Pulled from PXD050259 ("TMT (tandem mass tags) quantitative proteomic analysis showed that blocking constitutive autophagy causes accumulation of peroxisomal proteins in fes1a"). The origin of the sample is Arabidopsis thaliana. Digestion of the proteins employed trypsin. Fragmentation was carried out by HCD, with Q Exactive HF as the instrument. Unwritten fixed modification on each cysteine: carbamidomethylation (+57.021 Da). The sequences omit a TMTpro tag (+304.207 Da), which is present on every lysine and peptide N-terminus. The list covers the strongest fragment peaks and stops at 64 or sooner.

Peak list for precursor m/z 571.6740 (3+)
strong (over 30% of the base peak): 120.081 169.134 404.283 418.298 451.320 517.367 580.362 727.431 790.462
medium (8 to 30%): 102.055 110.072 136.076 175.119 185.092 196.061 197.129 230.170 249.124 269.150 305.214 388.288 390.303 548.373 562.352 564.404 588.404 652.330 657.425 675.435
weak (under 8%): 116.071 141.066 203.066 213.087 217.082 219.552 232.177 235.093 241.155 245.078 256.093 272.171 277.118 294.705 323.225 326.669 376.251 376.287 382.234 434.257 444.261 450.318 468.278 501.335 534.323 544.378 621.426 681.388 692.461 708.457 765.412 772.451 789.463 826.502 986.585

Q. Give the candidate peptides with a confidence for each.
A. LVASDPVFEK - 99%

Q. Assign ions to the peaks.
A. 102.055 = imm(E), 120.081 = imm(F), 169.134 = PV-CO internal, 185.092 = DP-CO internal, 197.129 = PV internal, 203.066 = SD internal, 213.087 = DP internal, 249.124 = FE-CO internal, 277.118 = FE internal, 305.214 = whole tag, 390.303 = a1, 418.298 = b1, 451.320 = y1, 517.367 = b2, 562.352 = y2-H2O, 580.362 = y2, 588.404 = b3, 657.425 = b4-H2O, 675.435 = b4, 727.431 = y3, 772.451 = b5-H2O, 790.462 = b5, 826.502 = y4, 986.585 = b7